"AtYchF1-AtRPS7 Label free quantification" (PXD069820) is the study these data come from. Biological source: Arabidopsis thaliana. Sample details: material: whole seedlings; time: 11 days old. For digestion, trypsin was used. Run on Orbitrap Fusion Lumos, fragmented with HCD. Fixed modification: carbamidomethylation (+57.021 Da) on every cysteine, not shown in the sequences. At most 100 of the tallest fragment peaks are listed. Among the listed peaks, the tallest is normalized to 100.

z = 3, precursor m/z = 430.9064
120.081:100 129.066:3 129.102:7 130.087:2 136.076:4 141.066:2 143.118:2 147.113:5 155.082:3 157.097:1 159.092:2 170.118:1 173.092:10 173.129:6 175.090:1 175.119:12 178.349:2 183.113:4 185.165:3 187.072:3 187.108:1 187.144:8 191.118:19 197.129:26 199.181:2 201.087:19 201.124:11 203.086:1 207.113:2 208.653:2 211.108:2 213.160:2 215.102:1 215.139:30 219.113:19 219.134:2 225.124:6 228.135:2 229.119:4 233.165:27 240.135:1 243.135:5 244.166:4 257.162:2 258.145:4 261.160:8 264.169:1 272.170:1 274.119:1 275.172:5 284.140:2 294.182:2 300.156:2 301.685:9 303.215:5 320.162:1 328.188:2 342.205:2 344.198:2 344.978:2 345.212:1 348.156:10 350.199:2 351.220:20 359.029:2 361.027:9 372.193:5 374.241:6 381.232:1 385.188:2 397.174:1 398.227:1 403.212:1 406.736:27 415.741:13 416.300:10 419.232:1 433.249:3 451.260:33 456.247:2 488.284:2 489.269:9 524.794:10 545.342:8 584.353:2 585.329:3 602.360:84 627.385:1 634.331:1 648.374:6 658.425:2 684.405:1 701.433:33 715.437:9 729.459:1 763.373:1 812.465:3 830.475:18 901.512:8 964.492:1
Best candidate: ELFAEVGELKR - 99%
Calculated monoisotopic mass: 1289.6980 Da; Mass error: -0.4 ppm; Intensity explained: 76%; Bonds covered: 9 of 10; Precursor neutral mass: 1289.697 Da
Annotated peaks:
mz,ion
175.119,y1
303.215,y2
416.300,y3
208.653,y3^2
545.342,y4
602.360,y5
301.685,y5^2
701.433,y6
351.220,y6^2
830.475,y7
415.741,y7^2
901.512,y8
451.260,y8^2
524.794,y9^2
350.199,y9^3
243.135,b2
264.169,y4-H2O^2
584.353,y5-H2O
684.405,y6-NH3
812.465,y7-H2O
406.736,y7-H2O^2
225.124,b2-H2O
372.193,b3-H2O
215.139,a2
129.102,internal VG-CO
157.097,internal VG
173.092,internal AE-CO
187.072,internal GE
191.118,internal FA-CO
201.087,internal AE
201.124,internal EV-CO
211.108,internal EV-H2O
219.113,internal FA
229.119,internal EV
233.165,internal LF-CO
261.160,internal LF
300.156,internal AEV
348.156,internal FAE
120.081,imm(F)